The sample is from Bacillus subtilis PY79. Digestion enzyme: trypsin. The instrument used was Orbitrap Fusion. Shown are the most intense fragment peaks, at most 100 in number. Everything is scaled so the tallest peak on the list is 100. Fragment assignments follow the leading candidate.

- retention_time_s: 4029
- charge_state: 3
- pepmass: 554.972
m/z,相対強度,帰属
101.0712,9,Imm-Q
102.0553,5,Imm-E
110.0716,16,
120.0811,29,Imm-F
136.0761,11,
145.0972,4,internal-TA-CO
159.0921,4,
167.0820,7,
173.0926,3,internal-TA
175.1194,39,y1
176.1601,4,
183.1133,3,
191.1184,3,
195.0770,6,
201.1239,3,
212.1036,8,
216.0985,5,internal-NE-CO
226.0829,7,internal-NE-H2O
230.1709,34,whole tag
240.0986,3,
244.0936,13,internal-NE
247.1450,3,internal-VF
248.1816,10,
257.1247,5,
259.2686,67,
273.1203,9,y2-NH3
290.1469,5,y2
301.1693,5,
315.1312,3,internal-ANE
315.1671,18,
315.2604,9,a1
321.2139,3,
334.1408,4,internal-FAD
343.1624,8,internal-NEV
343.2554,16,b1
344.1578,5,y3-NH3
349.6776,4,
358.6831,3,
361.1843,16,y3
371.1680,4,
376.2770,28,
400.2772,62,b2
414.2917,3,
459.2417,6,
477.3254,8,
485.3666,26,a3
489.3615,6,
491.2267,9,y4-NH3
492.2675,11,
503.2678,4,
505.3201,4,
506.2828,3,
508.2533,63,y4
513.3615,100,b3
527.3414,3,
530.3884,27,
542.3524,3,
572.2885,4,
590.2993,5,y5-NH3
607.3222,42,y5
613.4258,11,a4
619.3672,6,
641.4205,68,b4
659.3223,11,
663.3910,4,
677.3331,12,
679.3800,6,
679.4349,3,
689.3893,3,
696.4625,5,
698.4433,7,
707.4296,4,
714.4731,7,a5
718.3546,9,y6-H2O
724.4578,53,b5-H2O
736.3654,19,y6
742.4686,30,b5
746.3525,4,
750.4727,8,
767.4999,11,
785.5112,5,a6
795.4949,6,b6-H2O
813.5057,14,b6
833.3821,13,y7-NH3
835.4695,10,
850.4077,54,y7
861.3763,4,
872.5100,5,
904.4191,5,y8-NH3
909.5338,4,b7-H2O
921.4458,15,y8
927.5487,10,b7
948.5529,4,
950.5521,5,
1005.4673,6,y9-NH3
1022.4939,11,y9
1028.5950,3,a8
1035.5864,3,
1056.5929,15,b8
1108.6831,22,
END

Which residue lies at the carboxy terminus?
That is arginine (R).

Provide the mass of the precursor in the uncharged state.
Result 1661.894 Da; calc: (m/z − 1.00728) × 3.

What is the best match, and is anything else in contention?
[TMT6plex]-IGLQTANEVFADR (confidence 99%)